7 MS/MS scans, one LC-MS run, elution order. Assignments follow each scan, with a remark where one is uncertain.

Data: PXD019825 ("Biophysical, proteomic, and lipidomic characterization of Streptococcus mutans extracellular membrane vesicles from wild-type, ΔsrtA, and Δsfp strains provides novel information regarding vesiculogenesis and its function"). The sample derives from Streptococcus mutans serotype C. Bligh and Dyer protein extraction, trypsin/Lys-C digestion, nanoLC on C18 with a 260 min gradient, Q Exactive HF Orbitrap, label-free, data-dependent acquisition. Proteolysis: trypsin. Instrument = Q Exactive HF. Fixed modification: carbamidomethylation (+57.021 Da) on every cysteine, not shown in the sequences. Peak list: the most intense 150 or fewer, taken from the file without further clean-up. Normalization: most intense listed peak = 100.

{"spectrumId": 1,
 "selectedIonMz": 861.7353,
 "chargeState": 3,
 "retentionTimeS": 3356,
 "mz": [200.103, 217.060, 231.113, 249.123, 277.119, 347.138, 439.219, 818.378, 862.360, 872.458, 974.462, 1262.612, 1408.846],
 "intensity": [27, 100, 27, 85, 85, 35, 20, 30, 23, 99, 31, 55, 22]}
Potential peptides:
1) EFVYQAIQHSDQYGVNQHYEK: low, 60%
2) something unlisted: low, 40%
Neutral mass: 2582.184 Da
Ions assigned:
439.22 → y3
818.38 → y6
974.46 → y8
277.12 → b2
249.12 → a2
200.10 → int(QA)

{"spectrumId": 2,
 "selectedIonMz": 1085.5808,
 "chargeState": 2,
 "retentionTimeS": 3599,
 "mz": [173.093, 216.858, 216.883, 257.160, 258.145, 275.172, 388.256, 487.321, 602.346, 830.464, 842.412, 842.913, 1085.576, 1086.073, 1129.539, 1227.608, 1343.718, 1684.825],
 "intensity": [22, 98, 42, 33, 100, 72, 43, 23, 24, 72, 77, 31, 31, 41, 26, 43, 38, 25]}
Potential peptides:
1) TAADNKNIHYVIIDDVIQK: high, 90%
PTMs: none
Calculated monoisotopic mass: 2169.1430 Da
Intensity explained: 73%
Backbone bonds with an ion: 7 of 18
From protein: BMP family protein (lpp, Q4U3W7)
Protein positions: 115-133
Neutral mass: 2169.147 Da
Ions assigned:
275.17 → y2
388.26 → y3
487.32 → y4
602.35 → y5
830.46 → y7
173.09 → b2
1227.61 → b11
842.41 → b15++
257.16 → y2-H2O
258.15 → y2-NH3
1085.58 → parent++
842.91 → b15++ M+1
1086.07 → parent++ M+1

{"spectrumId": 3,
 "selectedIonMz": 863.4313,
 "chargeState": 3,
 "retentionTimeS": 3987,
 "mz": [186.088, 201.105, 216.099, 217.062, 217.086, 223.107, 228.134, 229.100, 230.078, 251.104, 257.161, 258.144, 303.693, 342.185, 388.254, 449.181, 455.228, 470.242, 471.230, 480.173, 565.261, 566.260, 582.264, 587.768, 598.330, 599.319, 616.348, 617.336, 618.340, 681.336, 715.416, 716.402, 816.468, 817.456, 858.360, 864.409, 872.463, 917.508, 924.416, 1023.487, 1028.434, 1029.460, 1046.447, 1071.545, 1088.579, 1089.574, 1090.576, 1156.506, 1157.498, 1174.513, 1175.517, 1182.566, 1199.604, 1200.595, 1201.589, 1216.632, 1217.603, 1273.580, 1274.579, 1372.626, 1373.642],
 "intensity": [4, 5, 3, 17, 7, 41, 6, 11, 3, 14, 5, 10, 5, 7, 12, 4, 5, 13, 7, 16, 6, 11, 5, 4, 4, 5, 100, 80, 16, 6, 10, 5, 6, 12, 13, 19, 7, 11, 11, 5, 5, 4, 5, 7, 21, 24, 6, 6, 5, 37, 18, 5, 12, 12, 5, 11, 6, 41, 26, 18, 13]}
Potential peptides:
1) SYNDIAGHSTQVVQGNTTVPMLQK: very high, 99%
PTMs: none
Calculated monoisotopic mass: 2587.2701 Da
Intensity explained: 66%
Backbone bonds with an ion: 13 of 23
From protein: Amino acid ABC transporter substrate-binding protein (IGS65_008915, A0AAX1K2E1)
Protein positions: 130-153
Neutral mass: 2587.272 Da
Ions assigned:
388.25 → y3
616.35 → y5
715.42 → y6
816.47 → y7
917.51 → y8
1088.58 → y10
1216.63 → y11
251.10 → b2
480.17 → b4
858.36 → b8
1046.45 → b10
1174.51 → b11
587.77 → b11++
1273.58 → b12
1372.63 → b13
257.16 → y2-H2O
258.14 → y2-NH3
599.32 → y5-NH3
1071.55 → y10-NH3
1199.60 → y11-NH3
1028.43 → b10-H2O
1156.51 → b11-H2O
223.11 → a2
186.09 → int(QG)
201.11 → int(PM-CO)
216.10 → int(NT)
228.13 → int(QV)
229.10 → int(PM)
230.08 → int(ND)
342.19 → int(PML)
470.24 → int(PMLQ)
1089.57 → y10 M+1
1090.58 → y10 M+2
1175.52 → b11 M+1
1274.58 → b12 M+1

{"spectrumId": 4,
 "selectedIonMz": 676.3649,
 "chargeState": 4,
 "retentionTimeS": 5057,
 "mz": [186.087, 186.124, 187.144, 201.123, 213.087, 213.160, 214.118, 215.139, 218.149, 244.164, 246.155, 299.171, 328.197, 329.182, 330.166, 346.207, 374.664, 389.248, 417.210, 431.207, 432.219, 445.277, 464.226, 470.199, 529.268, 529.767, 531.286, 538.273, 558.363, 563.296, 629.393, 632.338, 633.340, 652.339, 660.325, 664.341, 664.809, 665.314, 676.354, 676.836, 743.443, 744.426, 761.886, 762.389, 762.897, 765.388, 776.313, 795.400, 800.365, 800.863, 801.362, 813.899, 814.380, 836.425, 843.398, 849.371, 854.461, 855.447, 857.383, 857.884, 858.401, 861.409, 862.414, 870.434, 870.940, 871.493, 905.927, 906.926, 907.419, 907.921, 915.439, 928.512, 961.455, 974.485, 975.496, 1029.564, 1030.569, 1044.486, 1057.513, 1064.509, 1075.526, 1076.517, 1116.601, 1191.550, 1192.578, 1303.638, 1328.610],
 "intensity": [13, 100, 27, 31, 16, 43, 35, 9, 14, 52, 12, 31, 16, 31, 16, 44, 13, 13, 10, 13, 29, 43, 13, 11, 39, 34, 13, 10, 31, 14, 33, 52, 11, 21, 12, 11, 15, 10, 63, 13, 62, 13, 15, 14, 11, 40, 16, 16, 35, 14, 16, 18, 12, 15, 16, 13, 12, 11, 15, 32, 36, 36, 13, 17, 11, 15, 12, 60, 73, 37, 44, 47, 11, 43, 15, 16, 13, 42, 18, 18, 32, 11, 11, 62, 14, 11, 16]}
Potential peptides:
1) VIPDAPHETLLTLDASTGQNALVQAK: high, 90%
PTMs: none
Calculated monoisotopic mass: 2701.4287 Da
Intensity explained: 25%
Backbone bonds with an ion: 11 of 25
From protein: Signal recognition particle receptor FtsY (ftsY, Q8CWX8)
Protein positions: 408-433
Neutral mass: 2701.430 Da
Ions assigned:
218.15 → y2
346.21 → y3
445.28 → y4
558.36 → y5
629.39 → y6
743.44 → y7
871.49 → y8
928.51 → y9
1029.56 → y10
1116.60 → y11
213.16 → b2
201.12 → y2-NH3
328.20 → y3-H2O
329.18 → y3-NH3
854.46 → y8-NH3
1064.51 → b21-NH3++
299.17 → int(NAL)
330.17 → int(TLD)
1030.57 → y10 M+1
Likely also present: EFGATVIDMGGGQTTVASMR, 3+, precursor 676.66. Ions: y4 464.23, y5 563.30, y6 664.34, y7 765.39

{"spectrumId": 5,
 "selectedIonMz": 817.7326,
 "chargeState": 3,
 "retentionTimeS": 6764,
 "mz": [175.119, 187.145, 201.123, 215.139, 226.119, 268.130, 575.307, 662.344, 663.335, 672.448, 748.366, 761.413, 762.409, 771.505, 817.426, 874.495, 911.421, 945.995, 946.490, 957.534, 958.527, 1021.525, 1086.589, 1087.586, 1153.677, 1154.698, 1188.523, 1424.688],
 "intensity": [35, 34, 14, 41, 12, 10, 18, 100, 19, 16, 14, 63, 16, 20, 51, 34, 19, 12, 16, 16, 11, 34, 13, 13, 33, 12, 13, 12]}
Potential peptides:
1) YGNKDVAYYNLEM[+15.9949]LVSATLDR: high, 90%
PTMs: oxidation on M13
Calculated monoisotopic mass: 2450.1788 Da
Intensity explained: 63%
Backbone bonds with an ion: 9 of 20
From protein: Phosphoenolpyruvate carboxylase (ppc, Q8DV10)
Protein positions: 645-665
Neutral mass: 2450.176 Da
Ions assigned:
175.12 → y1
575.31 → y5
662.34 → y6
761.41 → y7
874.50 → y8
1021.53 → y9
748.37 → b7
911.42 → b8
1188.52 → b10
957.53 → y9-CH4SO
187.15 → int(TL-CO)
215.14 → int(TL)
762.41 → y7 M+1

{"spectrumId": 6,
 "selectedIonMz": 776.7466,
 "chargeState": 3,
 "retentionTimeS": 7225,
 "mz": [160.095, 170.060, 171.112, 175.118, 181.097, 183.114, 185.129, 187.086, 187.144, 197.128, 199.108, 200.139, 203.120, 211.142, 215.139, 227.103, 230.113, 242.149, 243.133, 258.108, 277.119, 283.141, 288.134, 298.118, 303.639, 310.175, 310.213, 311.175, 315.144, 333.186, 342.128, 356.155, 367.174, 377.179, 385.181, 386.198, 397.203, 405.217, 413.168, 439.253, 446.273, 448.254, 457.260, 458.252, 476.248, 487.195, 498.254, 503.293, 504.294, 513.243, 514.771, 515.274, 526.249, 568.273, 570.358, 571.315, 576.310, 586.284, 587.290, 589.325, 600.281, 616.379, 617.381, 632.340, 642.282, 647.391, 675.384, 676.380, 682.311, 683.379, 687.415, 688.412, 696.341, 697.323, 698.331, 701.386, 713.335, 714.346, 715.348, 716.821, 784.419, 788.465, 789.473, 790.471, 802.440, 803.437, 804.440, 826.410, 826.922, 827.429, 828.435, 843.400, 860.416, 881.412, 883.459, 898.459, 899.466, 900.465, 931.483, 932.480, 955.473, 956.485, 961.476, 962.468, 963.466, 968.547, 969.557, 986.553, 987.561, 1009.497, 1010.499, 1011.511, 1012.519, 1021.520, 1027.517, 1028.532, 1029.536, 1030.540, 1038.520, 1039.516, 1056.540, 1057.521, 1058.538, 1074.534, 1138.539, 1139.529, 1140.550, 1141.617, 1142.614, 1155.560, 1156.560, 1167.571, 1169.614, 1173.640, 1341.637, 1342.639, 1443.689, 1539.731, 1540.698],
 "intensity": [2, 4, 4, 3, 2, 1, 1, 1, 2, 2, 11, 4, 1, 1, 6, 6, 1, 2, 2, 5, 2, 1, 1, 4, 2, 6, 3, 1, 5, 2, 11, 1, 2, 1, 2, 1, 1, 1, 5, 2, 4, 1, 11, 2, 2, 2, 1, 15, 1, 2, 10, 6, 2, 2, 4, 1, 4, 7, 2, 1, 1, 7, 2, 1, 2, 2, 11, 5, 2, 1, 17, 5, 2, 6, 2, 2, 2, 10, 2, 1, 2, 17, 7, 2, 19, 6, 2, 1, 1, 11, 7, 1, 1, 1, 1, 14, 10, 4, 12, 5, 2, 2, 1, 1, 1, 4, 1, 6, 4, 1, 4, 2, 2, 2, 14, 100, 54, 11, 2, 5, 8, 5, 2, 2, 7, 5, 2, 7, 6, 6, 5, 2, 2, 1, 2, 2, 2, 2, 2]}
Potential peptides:
1) LTIEIMTNGTIIPEDALGLSAR: high, 90%
PTMs: none
Calculated monoisotopic mass: 2327.2406 Da
Intensity explained: 61%
Backbone bonds with an ion: 15 of 21
From protein: DNA-directed RNA polymerase subunit alpha (rpoA, Q8DS36)
Protein positions: 192-213
Neutral mass: 2327.218 Da
Ions assigned:
175.12 → y1
333.19 → y3
446.27 → y4
503.29 → y5
616.38 → y6
687.42 → y7
931.48 → y9
1028.53 → y10
514.77 → y10++
1141.62 → y11
571.32 → y11++
215.14 → b2
457.26 → b4
570.36 → b5
701.39 → b6
802.44 → b7
1074.53 → b10
197.13 → b2-H2O
310.21 → b3-H2O
439.25 → b4-H2O
683.38 → b6-H2O
784.42 → b7-H2O
898.46 → b8-H2O
955.47 → b9-H2O
1056.54 → b10-H2O
1057.52 → b10-NH3
1169.61 → b11-H2O
187.14 → a2
171.11 → int(LG)
185.13 → int(AL)
199.11 → int(PE-CO)
211.14 → int(IP)
227.10 → int(PE)
242.15 → int(ALG)
243.13 → int(IE)
342.13 → int(PED)
413.17 → int(PEDA)
526.25 → int(PEDAL)
504.29 → y5 M+1
515.27 → y10++ M+1
617.38 → y6 M+1
688.41 → y7 M+1
803.44 → b7 M+1
804.44 → b7 M+2
899.47 → b8-H2O M+1
900.47 → b8-H2O M+2
932.48 → y9 M+1
956.49 → b9-H2O M+1
1029.54 → y10 M+1
1030.54 → y10 M+2
1142.61 → y11 M+1
Likely also present: AKATGFVIPTWQEALQEFYK, 3+, precursor 776.41. Ions: b2 200.14, y2 310.18, b6 576.31, y4 586.28, b7 675.38, y5 714.35, b8 788.47, y6 827.43, y9 1155.56, y10 1341.64

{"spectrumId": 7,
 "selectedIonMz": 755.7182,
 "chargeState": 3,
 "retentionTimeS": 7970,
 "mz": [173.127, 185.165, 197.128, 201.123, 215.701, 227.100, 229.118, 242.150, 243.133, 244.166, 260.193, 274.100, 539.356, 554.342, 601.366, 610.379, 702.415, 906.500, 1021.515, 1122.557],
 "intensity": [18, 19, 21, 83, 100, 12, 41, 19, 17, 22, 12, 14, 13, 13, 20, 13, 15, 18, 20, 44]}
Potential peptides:
1) DLMNSVADVVVTDGFTGNAVLK: high, 90%
PTMs: none
Calculated monoisotopic mass: 2264.1358 Da
Intensity explained: 50%
Backbone bonds with an ion: 7 of 21
From protein: Phosphate acyltransferase (plsX, Q8DWL9)
Protein positions: 212-233
Neutral mass: 2264.133 Da
Ions assigned:
260.19 → y2
601.37 → y6
702.42 → y7
906.50 → y9
1021.52 → y10
1122.56 → y11
229.12 → b2
201.12 → a2
274.10 → int(TDG)